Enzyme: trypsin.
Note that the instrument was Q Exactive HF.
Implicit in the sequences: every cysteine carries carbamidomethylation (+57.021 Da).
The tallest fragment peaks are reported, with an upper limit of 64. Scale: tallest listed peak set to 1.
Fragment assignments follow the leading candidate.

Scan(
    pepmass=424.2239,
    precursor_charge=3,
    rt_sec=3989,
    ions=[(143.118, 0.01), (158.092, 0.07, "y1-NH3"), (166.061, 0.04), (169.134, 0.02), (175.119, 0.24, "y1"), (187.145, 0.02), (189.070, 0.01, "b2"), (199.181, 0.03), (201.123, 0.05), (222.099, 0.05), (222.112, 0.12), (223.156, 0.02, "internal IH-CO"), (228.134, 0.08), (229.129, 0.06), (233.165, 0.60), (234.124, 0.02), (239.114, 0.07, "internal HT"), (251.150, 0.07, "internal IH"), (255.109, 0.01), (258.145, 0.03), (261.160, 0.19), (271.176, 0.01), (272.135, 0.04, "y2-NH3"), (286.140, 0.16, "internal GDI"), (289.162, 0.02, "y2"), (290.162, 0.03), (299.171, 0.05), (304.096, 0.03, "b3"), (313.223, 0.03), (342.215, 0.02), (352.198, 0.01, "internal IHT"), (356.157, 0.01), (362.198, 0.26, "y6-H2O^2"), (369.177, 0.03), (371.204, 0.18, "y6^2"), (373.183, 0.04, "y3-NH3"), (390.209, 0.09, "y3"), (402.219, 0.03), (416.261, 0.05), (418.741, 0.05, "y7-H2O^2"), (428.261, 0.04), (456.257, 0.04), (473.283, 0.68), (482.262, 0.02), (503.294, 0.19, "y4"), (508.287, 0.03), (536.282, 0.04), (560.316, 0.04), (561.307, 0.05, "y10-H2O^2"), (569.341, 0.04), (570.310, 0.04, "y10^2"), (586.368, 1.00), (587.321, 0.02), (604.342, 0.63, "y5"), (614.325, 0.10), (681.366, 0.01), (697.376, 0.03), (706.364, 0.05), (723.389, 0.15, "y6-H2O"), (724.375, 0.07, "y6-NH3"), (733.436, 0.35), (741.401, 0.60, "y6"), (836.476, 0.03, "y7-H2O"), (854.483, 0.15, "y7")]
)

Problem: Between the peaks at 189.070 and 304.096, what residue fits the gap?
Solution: For a gap of 115.026, the match is aspartate (D), with residue mass 115.027.

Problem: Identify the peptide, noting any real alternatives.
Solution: MGDIIHTLTNR
Match probability: 99%
Probably mixed in: IFIGGLAR (2+), giving 261.160 -> b2, 416.261 -> y4, 473.283 -> y5, 586.368 -> y6, 733.436 -> y7